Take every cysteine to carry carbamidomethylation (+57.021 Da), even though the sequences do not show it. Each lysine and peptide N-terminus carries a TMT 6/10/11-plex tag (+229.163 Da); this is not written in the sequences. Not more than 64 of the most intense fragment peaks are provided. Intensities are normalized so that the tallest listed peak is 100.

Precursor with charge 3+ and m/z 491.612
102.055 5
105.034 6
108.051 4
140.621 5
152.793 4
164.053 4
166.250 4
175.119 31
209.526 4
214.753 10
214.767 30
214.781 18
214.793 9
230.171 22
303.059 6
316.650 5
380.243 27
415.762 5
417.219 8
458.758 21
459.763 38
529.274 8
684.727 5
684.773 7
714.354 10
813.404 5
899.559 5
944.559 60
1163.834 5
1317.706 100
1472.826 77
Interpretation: GKDANPQER (98%)
Formula: C56[13C]8H107N17[15N]2O20
Calculated mass: 1471.8149 Da
Backbone bonds with an ion: 4 of 8
Taxon: Homo sapiens
Observed mass: 1471.814 Da
Residues the ladder does not order: G1-D3, P6-E8
Annotation:
102.055 5 Imm-E
105.034 6 ?
108.051 4 ?
140.621 5 ?
152.793 4 ?
164.053 4 ?
166.250 4 ?
175.119 31 y1
209.526 4 ?
214.753 10 ?
214.767 30 ?
214.781 18 ?
214.793 9 ?
230.171 22 tag ion
303.059 6 ?
316.650 5 ?
380.243 27 b3²⁺
415.762 5 b4²⁺
417.219 8 ?
458.758 21 ?
459.763 38 ?
529.274 8 y4
684.727 5 ?
684.773 7 ?
714.354 10 y6
813.404 5 ?
899.559 5 ?
944.559 60 b5
1163.834 5 ?
1317.706 100 ?
1472.826 77 precursor

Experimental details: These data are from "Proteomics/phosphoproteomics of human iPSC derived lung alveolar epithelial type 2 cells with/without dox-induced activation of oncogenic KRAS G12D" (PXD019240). Organism: Homo sapiens. Sample conditions: strain: iPSC line with NKX2-1 GFP and SFTPC tdTomato reporters; material: iPSC-derived alveolar epithelial type 2 cells; genotype: doxycycline-inducible KRAS G12D in AAVS1; extract: whole proteome; tmt mix: doxycycline vs vehicle. For digestion, trypsin was used. Instrument: Q Exactive HF-X. Fragment m/z values are singly charged equivalents where a charge could be assigned, and as recorded otherwise.